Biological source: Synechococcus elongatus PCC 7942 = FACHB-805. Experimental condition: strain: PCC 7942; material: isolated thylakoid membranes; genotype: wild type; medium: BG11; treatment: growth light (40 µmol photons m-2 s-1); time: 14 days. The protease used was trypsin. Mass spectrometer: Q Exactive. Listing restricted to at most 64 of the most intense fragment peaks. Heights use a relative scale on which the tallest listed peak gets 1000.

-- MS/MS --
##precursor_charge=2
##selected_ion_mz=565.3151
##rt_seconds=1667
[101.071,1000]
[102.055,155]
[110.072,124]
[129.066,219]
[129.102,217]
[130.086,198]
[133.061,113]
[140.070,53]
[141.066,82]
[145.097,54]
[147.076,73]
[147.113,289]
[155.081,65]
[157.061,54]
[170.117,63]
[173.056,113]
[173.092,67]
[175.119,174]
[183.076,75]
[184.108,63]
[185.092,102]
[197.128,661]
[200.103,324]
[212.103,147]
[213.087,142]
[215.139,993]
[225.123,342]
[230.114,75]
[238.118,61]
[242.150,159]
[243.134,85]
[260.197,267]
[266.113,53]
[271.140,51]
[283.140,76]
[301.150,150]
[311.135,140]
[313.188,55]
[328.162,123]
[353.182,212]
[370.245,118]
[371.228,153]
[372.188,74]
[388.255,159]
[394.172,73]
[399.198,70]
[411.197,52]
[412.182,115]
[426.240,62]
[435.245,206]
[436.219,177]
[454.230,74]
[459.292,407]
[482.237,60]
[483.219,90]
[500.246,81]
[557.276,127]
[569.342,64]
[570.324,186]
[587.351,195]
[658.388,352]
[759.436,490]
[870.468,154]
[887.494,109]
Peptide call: ELQTAQAQLK
Reliability: 99%
Formula: C48H84N14O17; Explained intensity: 71%; Protein match: Secretion protein HlyD (Synpcc7942_2368, Q31KM1); Location: 153-162; Order not shown by the fragments: E1-L2
Ion assignments:
  101.07 imm(Q)
  215.14 a2
  759.44 y7
  459.29 y4
  658.39 y6
  225.12 b2-H2O
  200.10 AQ internal
  147.11 y1
  260.20 y2
  129.10 y1-H2O
  353.18 b3-H2O
  435.25 y8-H2O^2+
  130.09 y1-NH3
  587.35 y5
  570.32 y5-NH3
  388.26 y3
  242.15 LQ internal
  102.06 a1
  870.47 y8-NH3
  371.23 y3-NH3
  301.15 QTA internal
  212.10 QT-H2O internal
  328.16 QAQ internal
  370.25 y3-H2O
  887.49 y8
  243.13 b2
  283.14 QTA-H2O internal
  230.11 QT internal
  454.23 b4-H2O
  372.19 TAQA internal
  399.20 AQAQ internal
  173.09 TA internal
  155.08 TA-H2O internal
  313.19 AQL internal
  145.10 TA-CO internal
  271.14 AQA internal